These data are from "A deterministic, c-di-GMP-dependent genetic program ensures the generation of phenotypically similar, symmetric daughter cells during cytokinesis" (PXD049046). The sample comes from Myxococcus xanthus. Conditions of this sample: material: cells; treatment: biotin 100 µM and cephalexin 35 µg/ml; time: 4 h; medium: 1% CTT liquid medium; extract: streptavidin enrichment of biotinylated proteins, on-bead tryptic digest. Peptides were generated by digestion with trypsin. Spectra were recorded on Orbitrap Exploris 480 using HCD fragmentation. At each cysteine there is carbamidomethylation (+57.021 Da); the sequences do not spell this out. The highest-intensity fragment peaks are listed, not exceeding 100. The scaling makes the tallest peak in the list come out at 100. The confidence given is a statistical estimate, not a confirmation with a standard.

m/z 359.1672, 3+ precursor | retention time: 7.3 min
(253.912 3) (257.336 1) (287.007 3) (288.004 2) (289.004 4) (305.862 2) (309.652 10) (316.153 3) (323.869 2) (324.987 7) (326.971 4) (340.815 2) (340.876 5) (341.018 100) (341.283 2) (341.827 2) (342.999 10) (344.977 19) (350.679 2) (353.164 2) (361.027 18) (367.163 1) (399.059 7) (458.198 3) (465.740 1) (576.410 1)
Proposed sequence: EGRDDRGDR (prob. 90%)
Mods: none; Chemical formula: C39H66N18O18; Calculated monoisotopic mass: 1074.4802 Da; Matched intensity: 9%; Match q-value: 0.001; Organism: Myxococcus xanthus; Observed mass: 1074.480 Da; Order not shown by the fragments: G2-R3, D5-R9
Fragment assignments: 309.652 -> y5(2+); 316.153 -> y8(3+); 353.164 -> parent-18(3+); 367.163 -> y6(2+); 458.198 -> b4